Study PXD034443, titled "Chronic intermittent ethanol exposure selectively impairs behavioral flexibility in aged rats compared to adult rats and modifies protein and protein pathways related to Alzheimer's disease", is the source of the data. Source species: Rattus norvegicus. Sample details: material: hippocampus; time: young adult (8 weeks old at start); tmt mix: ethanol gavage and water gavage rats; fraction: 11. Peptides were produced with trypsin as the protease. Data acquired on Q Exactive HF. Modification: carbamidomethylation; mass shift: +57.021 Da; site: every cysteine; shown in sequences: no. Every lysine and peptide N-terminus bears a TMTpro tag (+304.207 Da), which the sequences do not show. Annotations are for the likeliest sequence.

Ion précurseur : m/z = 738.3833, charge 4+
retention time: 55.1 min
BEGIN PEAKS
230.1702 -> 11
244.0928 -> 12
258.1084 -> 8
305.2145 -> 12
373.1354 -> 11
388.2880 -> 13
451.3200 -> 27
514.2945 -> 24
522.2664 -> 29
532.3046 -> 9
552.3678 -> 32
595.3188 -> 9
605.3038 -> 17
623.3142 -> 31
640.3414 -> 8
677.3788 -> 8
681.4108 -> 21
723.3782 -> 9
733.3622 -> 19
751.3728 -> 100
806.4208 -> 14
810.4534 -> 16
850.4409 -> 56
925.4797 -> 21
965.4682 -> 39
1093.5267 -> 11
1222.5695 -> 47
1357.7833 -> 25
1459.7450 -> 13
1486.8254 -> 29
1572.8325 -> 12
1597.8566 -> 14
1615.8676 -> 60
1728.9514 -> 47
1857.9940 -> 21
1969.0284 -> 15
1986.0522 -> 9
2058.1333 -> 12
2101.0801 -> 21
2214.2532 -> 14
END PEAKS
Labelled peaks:
244.0928  internal DQ
258.1084  internal QE
305.2145  intact tag
373.1354  internal DQE
451.3200  y1
522.2664  b2
552.3678  y2
595.3188  a3
605.3038  b3-H2O
623.3142  b3
677.3788  internal EKD
681.4108  y3
723.3782  a4
733.3622  b4-H2O
751.3728  b4
806.4208  internal EEKD
810.4534  y4
850.4409  b5
925.4797  y5
965.4682  b6
1093.5267  b7
1222.5695  b8
1357.7833  y6
1486.8254  y7
1597.8566  y8-H2O
1615.8676  y8
1728.9514  y9
1857.9940  y10
1969.0284  y11-NH3
1986.0522  y11
2101.0801  y12
Best hit: GCTQVDQEIEEKDEETK
Chance of being right: 99%
Modified residues: only the fixed ones; Monoisotopic mass: 2949.5059 Da; Precursor error: -0.6 ppm; Share of listed intensity explained: 87%; Bond coverage: 15 of 16; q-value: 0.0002; Source protein: Fibronectin type III domain containing 3a (Fndc3a, A0A8I6AXU9); Protein positions: 264-280; Neutral mass: 2949.504 Da; Order not shown by the fragments: G1-C2